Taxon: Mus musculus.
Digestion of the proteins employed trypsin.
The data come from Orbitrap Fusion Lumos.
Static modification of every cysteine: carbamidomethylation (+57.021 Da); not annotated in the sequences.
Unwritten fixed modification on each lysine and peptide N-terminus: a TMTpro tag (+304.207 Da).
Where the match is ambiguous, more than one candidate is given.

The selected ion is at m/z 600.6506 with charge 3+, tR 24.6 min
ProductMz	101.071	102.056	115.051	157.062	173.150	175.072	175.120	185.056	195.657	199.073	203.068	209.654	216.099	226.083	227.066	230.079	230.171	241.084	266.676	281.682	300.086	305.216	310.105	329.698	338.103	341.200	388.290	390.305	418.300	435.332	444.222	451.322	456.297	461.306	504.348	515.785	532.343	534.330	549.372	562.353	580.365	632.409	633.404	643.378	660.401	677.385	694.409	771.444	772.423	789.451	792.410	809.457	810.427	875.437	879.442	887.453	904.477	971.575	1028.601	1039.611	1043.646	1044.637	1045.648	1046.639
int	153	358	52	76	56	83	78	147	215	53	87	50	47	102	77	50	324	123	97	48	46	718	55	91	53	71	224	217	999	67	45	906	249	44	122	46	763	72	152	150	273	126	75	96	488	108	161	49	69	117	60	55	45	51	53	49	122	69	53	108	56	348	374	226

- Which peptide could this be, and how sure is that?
  #1 LNQEDSDNEK, probability 0.99

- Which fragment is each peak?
  101.071 is Imm-Q; 102.056 is Imm-E; 175.072 is internal DS-CO; 185.056 is internal DS-H2O; 203.068 is internal DS; 230.079 is internal DN; 281.682 is y_2-H2O++; 305.216 is whole tag; 390.305 is a_1+; 418.300 is b_1+; 451.322 is y_1+; 504.348 is a_2+; 532.343 is b_2+; 562.353 is y_2-H2O+; 580.365 is y_2+; 632.409 is a_3+; 643.378 is b_3-NH3+; 660.401 is b_3+; 677.385 is y_3-NH3+; 694.409 is y_3+; 772.423 is b_4-NH3+; 789.451 is b_4+; 792.410 is y_4-NH3+; 879.442 is y_5-NH3+; 887.453 is b_5-NH3+; 904.477 is b_5+

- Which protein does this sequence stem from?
  Protein Hook homolog 3 (Hook3, Q8BUK6), residues 479 to 488.

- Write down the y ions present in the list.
  y1, y2 and y3.